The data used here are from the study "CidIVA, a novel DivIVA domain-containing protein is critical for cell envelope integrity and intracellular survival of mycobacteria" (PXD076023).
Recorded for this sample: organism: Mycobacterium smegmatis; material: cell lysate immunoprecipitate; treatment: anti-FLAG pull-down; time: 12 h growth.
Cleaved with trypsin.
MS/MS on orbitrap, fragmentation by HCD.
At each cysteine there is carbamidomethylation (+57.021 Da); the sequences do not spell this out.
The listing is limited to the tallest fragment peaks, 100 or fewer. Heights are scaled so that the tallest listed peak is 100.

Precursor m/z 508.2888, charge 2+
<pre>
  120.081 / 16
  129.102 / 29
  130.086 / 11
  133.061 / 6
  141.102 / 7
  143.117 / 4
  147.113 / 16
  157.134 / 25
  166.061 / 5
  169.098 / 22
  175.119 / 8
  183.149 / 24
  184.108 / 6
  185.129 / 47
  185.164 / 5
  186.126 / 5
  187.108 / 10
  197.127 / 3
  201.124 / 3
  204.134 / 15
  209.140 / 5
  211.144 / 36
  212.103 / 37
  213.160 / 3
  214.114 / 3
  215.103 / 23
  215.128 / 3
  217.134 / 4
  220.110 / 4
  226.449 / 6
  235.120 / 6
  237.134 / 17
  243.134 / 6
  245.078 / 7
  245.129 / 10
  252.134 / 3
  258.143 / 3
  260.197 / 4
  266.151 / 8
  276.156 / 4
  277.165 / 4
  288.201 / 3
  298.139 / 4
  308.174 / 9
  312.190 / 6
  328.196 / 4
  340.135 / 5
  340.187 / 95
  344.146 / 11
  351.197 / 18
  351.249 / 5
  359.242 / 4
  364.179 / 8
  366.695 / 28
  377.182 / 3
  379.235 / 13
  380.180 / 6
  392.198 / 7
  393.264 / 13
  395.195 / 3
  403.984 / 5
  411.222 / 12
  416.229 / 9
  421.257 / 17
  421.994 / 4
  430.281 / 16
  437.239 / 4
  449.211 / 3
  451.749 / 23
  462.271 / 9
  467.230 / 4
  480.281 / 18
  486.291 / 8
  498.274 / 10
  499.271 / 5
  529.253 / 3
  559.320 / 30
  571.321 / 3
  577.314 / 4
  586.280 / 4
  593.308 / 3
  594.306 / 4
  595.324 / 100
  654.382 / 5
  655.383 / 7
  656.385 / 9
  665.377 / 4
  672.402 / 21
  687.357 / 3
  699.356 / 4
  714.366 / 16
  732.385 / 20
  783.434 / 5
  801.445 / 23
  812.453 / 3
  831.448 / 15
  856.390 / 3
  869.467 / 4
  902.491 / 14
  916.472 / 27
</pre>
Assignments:
mz,ion
147.11,y1
204.13,y2
498.27,y4
595.32,y5
732.39,y6
366.70,y6²⁺
831.45,y7
416.23,y7²⁺
902.49,y8
451.75,y8²⁺
185.13,b2
421.26,b4
665.38,b6
812.45,b7
869.47,b8
129.10,y1-H2O
130.09,y1-NH3
186.13,y2-H2O
187.11,y2-NH3
157.13,a2
393.26,a4
308.17,internal AVH
392.20,internal PFF
529.25,internal HPFF
120.08,imm. F
Call: IAVHPFFGK
Certainty: high
Could also be: none
Modifications: none
Chemical formula: C51H74N12O10
Precursor error: -2.0 ppm
Intensity explained: 38%
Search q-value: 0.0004
Neutral mass: 1014.563 Da